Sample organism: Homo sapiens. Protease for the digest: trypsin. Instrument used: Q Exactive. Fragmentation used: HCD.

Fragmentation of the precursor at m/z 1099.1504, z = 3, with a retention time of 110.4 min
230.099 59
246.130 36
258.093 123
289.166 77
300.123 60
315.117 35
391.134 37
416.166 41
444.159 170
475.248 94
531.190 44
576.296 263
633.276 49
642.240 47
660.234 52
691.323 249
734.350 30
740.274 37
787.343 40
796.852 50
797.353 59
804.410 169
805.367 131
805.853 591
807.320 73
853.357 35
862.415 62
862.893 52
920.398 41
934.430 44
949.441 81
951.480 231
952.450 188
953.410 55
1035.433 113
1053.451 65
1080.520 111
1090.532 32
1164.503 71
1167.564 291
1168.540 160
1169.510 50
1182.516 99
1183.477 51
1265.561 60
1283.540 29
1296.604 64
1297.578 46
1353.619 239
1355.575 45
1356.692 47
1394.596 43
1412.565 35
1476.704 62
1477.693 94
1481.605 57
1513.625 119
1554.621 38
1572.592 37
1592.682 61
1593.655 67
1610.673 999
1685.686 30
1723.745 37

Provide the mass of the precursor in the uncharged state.
In daltons, 3294.429, from (m/z − 1.00728) × 3.

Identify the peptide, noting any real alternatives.
LVSDC[Carbamidomethyl]TEFTETEC[Carbamidomethyl]LPC[Carbamidomethyl]GESEFLDTWNR 0.99

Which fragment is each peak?
230.10 (PC[Carbamidomethyl]-CO internal) | 258.09 (PC[Carbamidomethyl] internal) | 289.17 (y2) | 315.12 (PC[Carbamidomethyl]G internal) | 391.13 (C[Carbamidomethyl]TE internal) | 444.16 (PC[Carbamidomethyl]GE internal) | 475.25 (y3) | 531.19 (PC[Carbamidomethyl]GES internal) | 576.30 (y4) | 660.23 (PC[Carbamidomethyl]GESE internal) | 691.32 (y5) | 787.34 (b7-H2O) | 796.85 (y13-H2O^2) | 797.35 (y13-NH3^2) | 804.41 (y6) | 805.85 (y13^2) | 862.42 (y14^2) | 934.43 (y7-NH3) | 951.48 (y7) | 1035.43 (b9-H2O) | 1053.45 (b9) | 1080.52 (y8) | 1164.50 (b10-H2O) | 1167.56 (y9) | 1182.52 (b10) | 1265.56 (b11-H2O) | 1283.54 (b11) | 1296.60 (y10) | 1353.62 (y11) | 1394.60 (b12-H2O) | 1412.57 (b12) | 1513.63 (y12) | 1554.62 (b13-H2O) | 1572.59 (b13) | 1592.68 (y13-H2O) | 1593.66 (y13-NH3) | 1610.67 (y13) | 1685.69 (b14) | 1723.75 (y14)

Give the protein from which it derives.
Tumor necrosis factor receptor superfamily member 5 (CD40, P25942), residues 47 to 73.

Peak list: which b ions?
b9, b10, b11, b12, b13 and b14.